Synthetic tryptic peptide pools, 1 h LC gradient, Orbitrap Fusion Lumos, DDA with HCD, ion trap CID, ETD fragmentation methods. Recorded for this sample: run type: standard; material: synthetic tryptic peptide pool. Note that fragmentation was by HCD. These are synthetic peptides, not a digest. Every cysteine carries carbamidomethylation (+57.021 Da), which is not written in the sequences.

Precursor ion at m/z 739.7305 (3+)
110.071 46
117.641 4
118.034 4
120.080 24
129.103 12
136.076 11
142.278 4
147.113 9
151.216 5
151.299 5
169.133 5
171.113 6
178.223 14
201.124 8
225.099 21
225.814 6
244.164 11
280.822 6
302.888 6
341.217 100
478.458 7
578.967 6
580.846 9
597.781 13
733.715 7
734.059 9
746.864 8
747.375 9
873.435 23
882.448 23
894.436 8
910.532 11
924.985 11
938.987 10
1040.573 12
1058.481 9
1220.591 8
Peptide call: HSALSDADIFHLANLTGLPPK 0.99
Mass error: +4.8 ppm; Explained intensity: 76%; Neutral mass: 2216.170 Da; Order not shown by the fragments: A3-F10, A13-N14, L15-G17
Identified fragments: y1+ 147.11, y2+ 244.16, y3+ 341.22, y3++ 171.11, y9+ 910.53, y11++ 580.85, y20++ 1040.57, b2+ 225.10, b11++ 597.78, b14++ 746.86, b17++ 882.45, b18++ 938.99, y1-H2O+ 129.10, b17-H2O++ 873.44, parent-H2O+++ 733.72, parent-NH3+++ 734.06, int LS 201.12, H immonium 110.07, F immonium 120.08, b14++ iso1 747.38